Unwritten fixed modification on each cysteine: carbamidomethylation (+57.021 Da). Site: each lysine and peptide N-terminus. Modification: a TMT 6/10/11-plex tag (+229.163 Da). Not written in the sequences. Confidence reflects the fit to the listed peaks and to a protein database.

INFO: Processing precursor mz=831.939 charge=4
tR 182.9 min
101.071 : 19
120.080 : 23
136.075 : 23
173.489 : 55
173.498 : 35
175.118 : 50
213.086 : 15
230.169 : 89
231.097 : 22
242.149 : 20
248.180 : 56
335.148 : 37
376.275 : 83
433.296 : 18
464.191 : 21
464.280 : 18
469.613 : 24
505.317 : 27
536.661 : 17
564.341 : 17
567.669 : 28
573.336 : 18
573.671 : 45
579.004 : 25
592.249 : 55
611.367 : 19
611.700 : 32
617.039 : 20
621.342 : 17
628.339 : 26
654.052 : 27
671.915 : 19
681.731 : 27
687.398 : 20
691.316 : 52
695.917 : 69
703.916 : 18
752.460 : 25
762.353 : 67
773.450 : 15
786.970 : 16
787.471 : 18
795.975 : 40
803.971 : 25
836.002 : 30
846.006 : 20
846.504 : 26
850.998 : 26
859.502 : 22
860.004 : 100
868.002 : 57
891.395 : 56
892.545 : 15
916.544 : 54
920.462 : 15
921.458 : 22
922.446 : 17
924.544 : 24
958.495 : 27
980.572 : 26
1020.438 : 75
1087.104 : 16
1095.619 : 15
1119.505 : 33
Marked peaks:
- y1 +R, 175.12
- y2 +C, 335.15
- y3 +E, 464.19
- y4 +Q, 592.25
- y5 +V, 691.32
- y6 +A, 762.35
- y7 +E, 891.40
- y8 +E, 1020.44
- y9 +V, 1119.51
- b6++, 703.92
- b6+++, 469.61
- b8++ +LS, 803.97
- b9++ +Q, 868.00
- b9+++, 579.00
- b10++ +L, 924.54
- Imm-Q, 101.07
- intact tag, 230.17
Ranking:
1. KKM(+15.99)EADLSQLQTEVEEAVQECR: confident, 99%
Modifications: oxidation on M3
Matched intensity: 35%
Backbone bonds with an ion: 13 of 21
Measured neutral mass: 3323.727 Da

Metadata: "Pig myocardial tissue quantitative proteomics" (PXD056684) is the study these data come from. Sample from Sus scrofa domesticus. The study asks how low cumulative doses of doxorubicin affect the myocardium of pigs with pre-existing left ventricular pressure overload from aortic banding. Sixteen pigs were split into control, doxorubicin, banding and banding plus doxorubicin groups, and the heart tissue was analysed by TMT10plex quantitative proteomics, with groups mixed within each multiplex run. Protein digestion was performed with trypsin. Fragmentation by HCD; spectra measured on Orbitrap Fusion.